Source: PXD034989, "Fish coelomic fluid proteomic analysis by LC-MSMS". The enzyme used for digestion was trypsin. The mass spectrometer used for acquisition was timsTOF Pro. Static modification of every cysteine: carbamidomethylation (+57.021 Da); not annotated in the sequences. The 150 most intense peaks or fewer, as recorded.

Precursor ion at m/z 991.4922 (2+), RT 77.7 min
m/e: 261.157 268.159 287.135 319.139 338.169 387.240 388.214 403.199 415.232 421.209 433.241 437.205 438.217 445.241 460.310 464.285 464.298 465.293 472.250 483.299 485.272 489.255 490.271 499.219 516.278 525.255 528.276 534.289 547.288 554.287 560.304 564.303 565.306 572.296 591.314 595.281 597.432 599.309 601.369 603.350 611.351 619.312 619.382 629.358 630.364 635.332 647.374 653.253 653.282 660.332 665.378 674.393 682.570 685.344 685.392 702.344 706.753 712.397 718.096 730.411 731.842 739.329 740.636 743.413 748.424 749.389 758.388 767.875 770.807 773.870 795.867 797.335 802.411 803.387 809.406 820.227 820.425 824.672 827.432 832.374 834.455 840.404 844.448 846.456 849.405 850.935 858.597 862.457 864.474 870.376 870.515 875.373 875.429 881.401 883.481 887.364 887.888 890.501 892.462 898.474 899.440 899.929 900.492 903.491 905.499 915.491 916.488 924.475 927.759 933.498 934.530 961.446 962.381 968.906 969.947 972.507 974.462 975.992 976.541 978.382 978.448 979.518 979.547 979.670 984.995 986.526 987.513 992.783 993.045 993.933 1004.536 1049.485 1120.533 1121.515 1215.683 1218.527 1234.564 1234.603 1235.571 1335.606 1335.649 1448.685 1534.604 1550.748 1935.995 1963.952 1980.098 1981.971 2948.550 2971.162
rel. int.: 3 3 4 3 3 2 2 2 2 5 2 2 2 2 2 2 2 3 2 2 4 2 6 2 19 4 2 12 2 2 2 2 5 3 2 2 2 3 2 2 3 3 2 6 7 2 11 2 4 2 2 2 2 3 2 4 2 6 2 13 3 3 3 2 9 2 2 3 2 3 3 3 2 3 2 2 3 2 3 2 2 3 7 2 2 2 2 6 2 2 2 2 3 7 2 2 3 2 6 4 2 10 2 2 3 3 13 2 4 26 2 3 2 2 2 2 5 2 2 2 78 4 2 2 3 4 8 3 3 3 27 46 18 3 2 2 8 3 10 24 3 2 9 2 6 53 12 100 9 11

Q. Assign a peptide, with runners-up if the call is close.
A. IATFTLTNAAPIDESFDR (0.99)

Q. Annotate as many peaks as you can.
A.
1981.971  precursor
978.448  y8
1049.485  y9
1004.536  b10
933.498  b9
1335.606  y12
516.278  b5-18
1120.533  y10
730.411  b7-18
916.488  b9-17
534.289  b5
647.374  b6
1235.571  y11 13C
748.424  b7
987.513  b10-17
1234.564  y11
881.401  y7
844.448  b8-18
629.358  b6-18
862.457  b8
421.209  internal ATFT
525.255  y9(2+)
986.526  b10-18
653.282  y5
287.135  internal TNA
268.159  b3-18
915.491  b9-18
905.499  a9
840.404  y15-17(2+)
619.382  a6
433.241  b4
976.541  a10
1448.685  y13
437.205  y3
415.232  b4-18
899.440  y16(2+)

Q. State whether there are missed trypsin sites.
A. The peptide contains none.

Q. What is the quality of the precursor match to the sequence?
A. The calculated m/z equals 991.4969; accordingly, the error equals -4.8 ppm.

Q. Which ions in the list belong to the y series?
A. y3, y5, y7, y8, y9, y10, y11, y12, y13 and y16.

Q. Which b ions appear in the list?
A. b4, b5, b6, b7, b8, b9 and b10.